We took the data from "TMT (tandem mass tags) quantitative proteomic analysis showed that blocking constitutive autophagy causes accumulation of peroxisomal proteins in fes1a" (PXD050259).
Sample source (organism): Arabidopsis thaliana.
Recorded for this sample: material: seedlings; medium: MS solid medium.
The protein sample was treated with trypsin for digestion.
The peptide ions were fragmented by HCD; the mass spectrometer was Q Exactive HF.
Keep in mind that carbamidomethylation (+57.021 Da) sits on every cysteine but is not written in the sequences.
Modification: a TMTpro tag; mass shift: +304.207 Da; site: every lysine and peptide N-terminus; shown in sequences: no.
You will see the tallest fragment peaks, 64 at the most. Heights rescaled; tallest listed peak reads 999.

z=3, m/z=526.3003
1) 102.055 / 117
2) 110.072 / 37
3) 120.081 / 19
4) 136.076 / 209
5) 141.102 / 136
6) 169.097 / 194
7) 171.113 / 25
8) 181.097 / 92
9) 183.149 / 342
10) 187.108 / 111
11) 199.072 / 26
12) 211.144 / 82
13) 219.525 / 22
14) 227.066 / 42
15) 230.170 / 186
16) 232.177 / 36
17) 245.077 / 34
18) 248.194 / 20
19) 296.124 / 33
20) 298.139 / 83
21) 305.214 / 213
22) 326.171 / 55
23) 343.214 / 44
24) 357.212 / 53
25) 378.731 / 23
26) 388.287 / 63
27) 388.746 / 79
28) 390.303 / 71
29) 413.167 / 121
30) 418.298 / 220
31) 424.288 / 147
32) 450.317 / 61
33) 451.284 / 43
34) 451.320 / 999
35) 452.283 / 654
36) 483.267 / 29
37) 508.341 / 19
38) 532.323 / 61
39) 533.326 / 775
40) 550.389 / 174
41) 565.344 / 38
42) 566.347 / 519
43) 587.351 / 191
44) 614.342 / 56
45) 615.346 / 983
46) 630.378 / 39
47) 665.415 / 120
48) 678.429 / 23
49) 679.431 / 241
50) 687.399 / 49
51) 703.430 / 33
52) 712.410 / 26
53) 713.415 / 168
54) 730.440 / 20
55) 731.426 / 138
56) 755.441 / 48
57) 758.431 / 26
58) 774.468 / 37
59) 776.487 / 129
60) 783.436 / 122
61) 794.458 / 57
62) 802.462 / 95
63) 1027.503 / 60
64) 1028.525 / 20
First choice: FYPAEDVK
Chance of being right: 0.99
Other contenders: none in contention
Modifications: only the fixed ones
Theoretical neutral mass: 1575.8794 Da
Precursor mass error: -0.2 ppm
Bond coverage: 6 of 7
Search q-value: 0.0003
Order not shown by the fragments: P3-A4
Marked peaks:
1) 102.055 / 117 [E immonium]
2) 110.072 / 37 [?]
3) 120.081 / 19 [F immonium]
4) 136.076 / 209 [Y immonium]
5) 141.102 / 136 [PA-CO internal]
6) 169.097 / 194 [PA internal]
7) 171.113 / 25 [?]
8) 181.097 / 92 [?]
9) 183.149 / 342 [?]
10) 187.108 / 111 [?]
11) 199.072 / 26 [?]
12) 211.144 / 82 [?]
13) 219.525 / 22 [?]
14) 227.066 / 42 [ED-H2O internal]
15) 230.170 / 186 [?]
16) 232.177 / 36 [?]
17) 245.077 / 34 [ED internal]
18) 248.194 / 20 [?]
19) 296.124 / 33 [?]
20) 298.139 / 83 [PAE internal]
21) 305.214 / 213 [whole tag]
22) 326.171 / 55 [?]
23) 343.214 / 44 [?]
24) 357.212 / 53 [?]
25) 378.731 / 23 [?]
26) 388.287 / 63 [?]
27) 388.746 / 79 [?]
28) 390.303 / 71 [?]
29) 413.167 / 121 [PAED internal]
30) 418.298 / 220 [?]
31) 424.288 / 147 [a1]
32) 450.317 / 61 [?]
33) 451.284 / 43 [?]
34) 451.320 / 999 [y1]
35) 452.283 / 654 [b1]
36) 483.267 / 29 [?]
37) 508.341 / 19 [?]
38) 532.323 / 61 [?]
39) 533.326 / 775 [?]
40) 550.389 / 174 [y2]
41) 565.344 / 38 [?]
42) 566.347 / 519 [?]
43) 587.351 / 191 [a2]
44) 614.342 / 56 [?]
45) 615.346 / 983 [b2]
46) 630.378 / 39 [?]
47) 665.415 / 120 [y3]
48) 678.429 / 23 [?]
49) 679.431 / 241 [?]
50) 687.399 / 49 [?]
51) 703.430 / 33 [?]
52) 712.410 / 26 [?]
53) 713.415 / 168 [?]
54) 730.440 / 20 [?]
55) 731.426 / 138 [?]
56) 755.441 / 48 [a4]
57) 758.431 / 26 [?]
58) 774.468 / 37 [?]
59) 776.487 / 129 [?]
60) 783.436 / 122 [b4]
61) 794.458 / 57 [y4]
62) 802.462 / 95 [?]
63) 1027.503 / 60 [b6]
64) 1028.525 / 20 [?]